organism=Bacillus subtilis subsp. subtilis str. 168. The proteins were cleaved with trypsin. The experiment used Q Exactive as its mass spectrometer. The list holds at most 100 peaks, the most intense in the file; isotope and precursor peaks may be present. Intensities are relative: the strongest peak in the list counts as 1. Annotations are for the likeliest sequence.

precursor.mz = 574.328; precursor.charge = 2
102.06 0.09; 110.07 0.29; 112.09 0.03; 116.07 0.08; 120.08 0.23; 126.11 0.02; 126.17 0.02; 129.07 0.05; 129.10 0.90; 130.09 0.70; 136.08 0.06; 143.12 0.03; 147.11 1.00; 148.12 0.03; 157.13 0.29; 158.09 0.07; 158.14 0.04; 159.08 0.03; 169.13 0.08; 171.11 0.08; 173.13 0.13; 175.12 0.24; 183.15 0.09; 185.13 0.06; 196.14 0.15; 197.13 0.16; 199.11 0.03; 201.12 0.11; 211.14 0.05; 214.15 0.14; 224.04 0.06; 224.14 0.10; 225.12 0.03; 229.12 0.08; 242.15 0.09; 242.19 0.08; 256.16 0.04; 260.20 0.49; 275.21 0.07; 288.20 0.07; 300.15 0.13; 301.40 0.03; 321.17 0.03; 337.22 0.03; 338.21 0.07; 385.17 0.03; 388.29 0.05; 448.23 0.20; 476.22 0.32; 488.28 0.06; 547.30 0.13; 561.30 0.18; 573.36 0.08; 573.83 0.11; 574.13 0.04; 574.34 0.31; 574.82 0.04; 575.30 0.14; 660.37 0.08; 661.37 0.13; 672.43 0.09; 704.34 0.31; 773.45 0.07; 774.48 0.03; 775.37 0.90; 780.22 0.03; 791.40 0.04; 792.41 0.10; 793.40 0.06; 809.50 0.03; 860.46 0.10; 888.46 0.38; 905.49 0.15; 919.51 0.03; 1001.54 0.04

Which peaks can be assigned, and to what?
102.06 immonium E
110.07 immonium H
129.10 y1-H2O
130.09 y1-NH3
147.11 y1
148.12 y1 13C
157.13 AI-CO internal
158.14 AI-CO internal 13C
185.13 AI internal
197.13 a2
201.12 VE-CO internal
225.12 b2
229.12 VE internal
242.19 y2-H2O
260.20 y2
300.15 VEA internal
448.23 a4
476.22 b4
672.43 y6
704.34 b6
775.37 b7
809.50 y7
860.46 a8
888.46 b8
1001.54 b9

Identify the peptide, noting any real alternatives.
(pyro)-QLNHVEAIIK
Chance of being right: 99%

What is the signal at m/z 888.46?
Peak m/z 888.46 -> b8: the first 8 residues (QLNHVEAI), charge 1+.